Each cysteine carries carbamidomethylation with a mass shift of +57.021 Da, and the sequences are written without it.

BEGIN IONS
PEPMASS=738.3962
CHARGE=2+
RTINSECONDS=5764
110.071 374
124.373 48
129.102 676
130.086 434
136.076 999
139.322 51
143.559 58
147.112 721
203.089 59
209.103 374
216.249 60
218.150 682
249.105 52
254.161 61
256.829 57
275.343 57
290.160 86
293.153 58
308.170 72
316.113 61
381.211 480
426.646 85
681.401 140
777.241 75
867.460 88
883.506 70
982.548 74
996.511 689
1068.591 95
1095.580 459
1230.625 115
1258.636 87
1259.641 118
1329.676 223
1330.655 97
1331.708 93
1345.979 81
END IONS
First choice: RPSNIIGEEVYAK
Confidence: firm, 99%
Modified residues: none | Molecular formula: C65H106N18O21 | Calculated monoisotopic mass: 1474.7780 Da | Error: -0.1 ppm | Share of listed intensity explained: 73% | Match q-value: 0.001 | Order not shown by the fragments: R1-P2, S3-I6, G7-E8
Annotated peaks:
129.10	y1-H2O
130.09	y1-NH3
136.08	imm. Y
147.11	y1
218.15	y2
254.16	b2
316.11	internal GEE
381.21	y3
681.40	b6
867.46	b8
996.51	b9
1095.58	b10
1258.64	b11
1259.64	b11+i
1329.68	b12

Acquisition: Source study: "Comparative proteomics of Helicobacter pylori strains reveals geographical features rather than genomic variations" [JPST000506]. Experimental condition: organism: Helicobacter pylori. Proteins were cut into peptides with trypsin.